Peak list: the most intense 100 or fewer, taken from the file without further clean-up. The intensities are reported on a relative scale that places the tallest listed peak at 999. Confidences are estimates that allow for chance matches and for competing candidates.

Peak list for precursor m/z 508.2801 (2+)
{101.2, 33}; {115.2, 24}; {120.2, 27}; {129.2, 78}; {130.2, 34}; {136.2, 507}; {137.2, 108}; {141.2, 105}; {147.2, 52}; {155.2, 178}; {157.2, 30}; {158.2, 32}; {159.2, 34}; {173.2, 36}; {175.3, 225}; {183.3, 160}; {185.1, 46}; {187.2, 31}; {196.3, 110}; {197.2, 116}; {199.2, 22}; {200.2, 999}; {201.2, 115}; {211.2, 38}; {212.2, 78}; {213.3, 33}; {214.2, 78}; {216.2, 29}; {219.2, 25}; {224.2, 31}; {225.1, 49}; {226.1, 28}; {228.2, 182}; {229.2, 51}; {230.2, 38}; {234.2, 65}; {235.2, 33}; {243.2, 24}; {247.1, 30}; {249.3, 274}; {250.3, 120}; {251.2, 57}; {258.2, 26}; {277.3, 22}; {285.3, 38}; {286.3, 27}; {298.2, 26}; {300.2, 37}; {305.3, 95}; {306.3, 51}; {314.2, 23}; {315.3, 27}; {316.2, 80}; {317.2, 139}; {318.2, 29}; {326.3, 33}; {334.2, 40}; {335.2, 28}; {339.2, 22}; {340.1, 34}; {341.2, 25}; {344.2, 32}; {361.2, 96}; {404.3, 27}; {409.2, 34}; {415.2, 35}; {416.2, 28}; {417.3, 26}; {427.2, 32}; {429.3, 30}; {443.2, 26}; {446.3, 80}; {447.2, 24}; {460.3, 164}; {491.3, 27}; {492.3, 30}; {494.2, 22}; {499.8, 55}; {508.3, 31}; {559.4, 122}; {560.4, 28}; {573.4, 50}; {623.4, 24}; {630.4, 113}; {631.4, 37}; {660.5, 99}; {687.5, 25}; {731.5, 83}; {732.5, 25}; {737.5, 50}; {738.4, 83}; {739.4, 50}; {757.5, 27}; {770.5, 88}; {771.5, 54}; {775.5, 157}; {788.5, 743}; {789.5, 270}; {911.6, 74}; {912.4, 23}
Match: NIGTAIEAAR - 99%
Modified residues: none; Molecular formula: C42H74N14O15; Error: -0.2 ppm; Intensity explained: 40%; Protein match: Laminin subunit alpha (LOC412663, A0A7M7MR84); Position in protein: 2438-2447; Neutral mass: 1014.546 Da; Order not shown by the fragments: N1-I2
Identified fragments: [(175.3, "y1"), (317.2, "y3"), (446.3, "y4"), (559.4, "y5"), (630.4, "y6"), (731.5, "y7"), (788.5, "y8"), (228.2, "b2"), (285.3, "b3"), (157.2, "y1-H2O"), (158.2, "y1-NH3"), (211.2, "b2-NH3"), (200.2, "a2"), (770.5, "b8 or y8-H2O"), (447.2, "y4 isotope"), (560.4, "y5 isotope"), (631.4, "y6 isotope"), (732.5, "y7 isotope"), (789.5, "y8 isotope")]

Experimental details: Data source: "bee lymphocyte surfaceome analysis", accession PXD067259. This sample is of Apis mellifera origin. Experimental condition: material: hemocytes; extract: cell-surface tryptic shaving peptides. The protease here was trypsin. MS2 spectra: HCD, acquired on Orbitrap Exploris 240. MS2 resolution: low (0.5 m/z tolerance).